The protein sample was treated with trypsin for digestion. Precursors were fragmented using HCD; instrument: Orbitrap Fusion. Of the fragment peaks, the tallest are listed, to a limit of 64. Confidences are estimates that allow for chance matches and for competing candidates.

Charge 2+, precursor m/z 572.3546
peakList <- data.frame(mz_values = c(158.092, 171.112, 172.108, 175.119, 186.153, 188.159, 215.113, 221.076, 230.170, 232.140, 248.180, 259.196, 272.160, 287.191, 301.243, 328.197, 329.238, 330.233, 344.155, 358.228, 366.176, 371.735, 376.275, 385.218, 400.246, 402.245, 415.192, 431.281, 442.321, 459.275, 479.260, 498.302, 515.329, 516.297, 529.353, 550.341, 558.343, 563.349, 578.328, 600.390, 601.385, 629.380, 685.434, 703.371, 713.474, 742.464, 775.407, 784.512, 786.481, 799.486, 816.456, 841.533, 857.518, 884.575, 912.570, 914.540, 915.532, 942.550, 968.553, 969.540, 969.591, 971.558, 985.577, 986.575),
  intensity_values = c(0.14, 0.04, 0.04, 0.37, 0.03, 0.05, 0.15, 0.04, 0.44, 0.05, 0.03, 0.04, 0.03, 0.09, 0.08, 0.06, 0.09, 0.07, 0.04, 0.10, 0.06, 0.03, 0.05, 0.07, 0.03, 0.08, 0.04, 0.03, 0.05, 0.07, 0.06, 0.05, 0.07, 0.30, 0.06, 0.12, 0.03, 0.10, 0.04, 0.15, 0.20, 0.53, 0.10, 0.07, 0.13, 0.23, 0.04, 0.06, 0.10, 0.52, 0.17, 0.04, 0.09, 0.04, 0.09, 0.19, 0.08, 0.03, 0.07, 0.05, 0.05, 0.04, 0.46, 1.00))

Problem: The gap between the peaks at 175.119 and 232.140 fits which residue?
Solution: The match is glycine (G): gap 57.021, residue mass 57.021.

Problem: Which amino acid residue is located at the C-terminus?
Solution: Arginine, R.

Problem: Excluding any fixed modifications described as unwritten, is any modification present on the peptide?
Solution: Yes. What should be reported: a TMT 6/10/11-plex tag on the N-terminus.

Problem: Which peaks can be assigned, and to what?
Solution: 175.12 [y1] | 232.14 [y2] | 402.25 [y4] | 515.33 [y5] | 685.43 [y7] | 786.48 [y8] | 857.52 [y9] | 287.19 [b1] | 358.23 [b2] | 459.28 [b3] | 516.30 [b4] | 629.38 [b5] | 742.46 [b6] | 799.49 [b7] | 912.57 [b8] | 969.59 [b9] | 158.09 [y1-NH3] | 215.11 [y2-NH3] | 328.20 [y3-NH3] | 385.22 [y4-NH3] | 498.30 [y5-NH3] | 259.20 [a1] | 330.23 [a2] | 431.28 [a3] | 601.39 [a5] | 884.58 [a8] | 563.35 [p-H2O++] | 171.11 [internal-GI] | 272.16 [internal-TGI] | 230.17 [whole tag]

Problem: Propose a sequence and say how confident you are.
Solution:
  (tmt)-GATGILGLGR (confidence 99%)

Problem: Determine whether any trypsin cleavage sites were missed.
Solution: It has none.

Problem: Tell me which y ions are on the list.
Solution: y1, y2, y4, y5, y7, y8 and y9.